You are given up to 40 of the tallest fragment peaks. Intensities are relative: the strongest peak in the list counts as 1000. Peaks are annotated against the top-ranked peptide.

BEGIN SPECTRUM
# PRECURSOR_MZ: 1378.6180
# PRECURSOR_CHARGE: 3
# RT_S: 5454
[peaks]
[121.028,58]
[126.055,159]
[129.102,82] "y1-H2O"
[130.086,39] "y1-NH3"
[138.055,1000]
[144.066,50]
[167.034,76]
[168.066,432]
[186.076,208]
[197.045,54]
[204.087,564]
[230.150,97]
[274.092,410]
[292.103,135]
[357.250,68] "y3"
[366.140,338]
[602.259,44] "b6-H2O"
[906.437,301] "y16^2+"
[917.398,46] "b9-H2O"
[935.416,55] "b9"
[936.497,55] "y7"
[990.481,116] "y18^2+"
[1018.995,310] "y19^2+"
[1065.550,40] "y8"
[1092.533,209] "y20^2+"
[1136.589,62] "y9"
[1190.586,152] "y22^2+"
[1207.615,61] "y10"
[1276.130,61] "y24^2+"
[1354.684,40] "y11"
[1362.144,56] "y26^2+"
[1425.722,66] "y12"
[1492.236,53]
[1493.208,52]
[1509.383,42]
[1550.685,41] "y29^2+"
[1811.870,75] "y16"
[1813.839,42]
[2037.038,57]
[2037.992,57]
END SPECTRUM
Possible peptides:
  TTGC(cam)SLSEVVDM(ox)DGDGNPVFGPAPSSDAFAAEMERYPLK: 90%
Modified residues: carbamidomethylation on C4 and oxidation on M12 | Precursor error: -0.4 ppm | Bonds covered: 16 of 38 | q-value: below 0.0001 | From protein: Vitellogenin domain-containing protein (apobb.1, A0A8C4GX89) | Order taken from the database: T1-V9, D11-D13, G14-D15, G16-N17, P18-V19, P22-A23, P24-D27, M33-Y36, P37-K39

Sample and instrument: Species sampled: Dicentrarchus labrax. Experimental condition: material: blood serum. The digest was prepared with trypsin. The instrument in this experiment was Orbitrap Exploris 480.